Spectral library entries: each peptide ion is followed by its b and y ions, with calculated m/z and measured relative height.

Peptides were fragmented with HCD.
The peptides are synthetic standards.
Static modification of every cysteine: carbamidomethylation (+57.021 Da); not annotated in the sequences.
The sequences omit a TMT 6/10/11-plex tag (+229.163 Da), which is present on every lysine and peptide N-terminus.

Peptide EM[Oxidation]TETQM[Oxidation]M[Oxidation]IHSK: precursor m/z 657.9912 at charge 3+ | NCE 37
300.687|0.490 (y3++)
357.229|0.080 (y4++)
359.213|0.060 (b1)
376.276|0.280 (y1)
430.747|0.070 (y5++)
463.308|1.000 (y2)
504.264|0.030 (y6++)
506.248|0.040 (b2)
600.367|0.930 (y3)
607.296|0.060 (b3)
683.339|0.020 (y9++)
713.451|0.210 (y4)
736.339|0.180 (b4)
837.386|0.120 (b5)
860.486|0.030 (y5)
965.445|0.190 (b6)
1112.480|0.040 (b7)
1372.600|0.020 (b9)

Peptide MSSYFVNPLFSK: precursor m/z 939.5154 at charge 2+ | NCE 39
361.211|0.510 (b1)
376.276|0.520 (y1)
448.243|0.370 (b2)
463.308|0.690 (y2)
535.275|0.580 (b3)
610.376|0.580 (y3)
698.338|0.790 (b4)
723.460|0.100 (y4)
820.513|1.000 (y5)
845.406|0.950 (b5)
934.556|0.360 (y6)
944.475|0.480 (b6)
1033.624|0.130 (y7)
1058.518|0.620 (b7)
1155.571|0.050 (b8)
1180.693|0.090 (y8)
1268.655|0.080 (b9)
1343.756|0.040 (y9)
1415.723|0.030 (b10)
1430.788|0.020 (y10)
1502.755|0.010 (b11)
1517.820|0.030 (y11)

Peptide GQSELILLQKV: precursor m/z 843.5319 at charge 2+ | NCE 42
287.192|0.240 (b1)
415.250|0.280 (b2)
475.344|0.300 (y2)
502.282|0.160 (b3)
603.403|0.120 (y3)
631.325|1.000 (b4)
716.487|0.140 (y4)
744.409|0.940 (b5)
829.571|0.170 (y5)
857.493|0.700 (b6)
970.577|0.430 (b7)
1083.661|0.130 (b8)
1211.720|0.040 (b9)

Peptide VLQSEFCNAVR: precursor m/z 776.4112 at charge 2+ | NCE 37
175.119|0.810 (y1)
274.187|0.100 (y2)
329.239|1.000 (b1)
345.224|0.110 (y3)
442.323|0.420 (b2)
459.267|0.120 (y4)
570.381|0.370 (b3)
619.298|0.100 (y5)
657.413|0.140 (b4)
766.366|0.370 (y6)
786.456|0.720 (b5)
895.409|0.110 (y7)
933.524|0.340 (b6)
982.441|0.420 (y8)
1110.500|0.380 (y9)
1207.598|0.180 (b8)
1223.584|0.820 (y10)
1278.635|0.100 (b9)
1377.703|0.170 (b10)

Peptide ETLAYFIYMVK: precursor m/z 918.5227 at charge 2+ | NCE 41
359.213|0.500 (b1)
376.276|0.640 (y1)
460.260|0.660 (b2)
475.344|0.260 (y2)
573.345|0.670 (b3)
606.385|0.190 (y3)
644.382|1.000 (b4)
769.448|0.250 (y4)
807.445|0.770 (b5)
882.532|0.110 (y5)
954.513|0.520 (b6)
1029.600|0.080 (y6)
1067.597|0.230 (b7)
1192.664|0.040 (y7)
1230.661|0.090 (b8)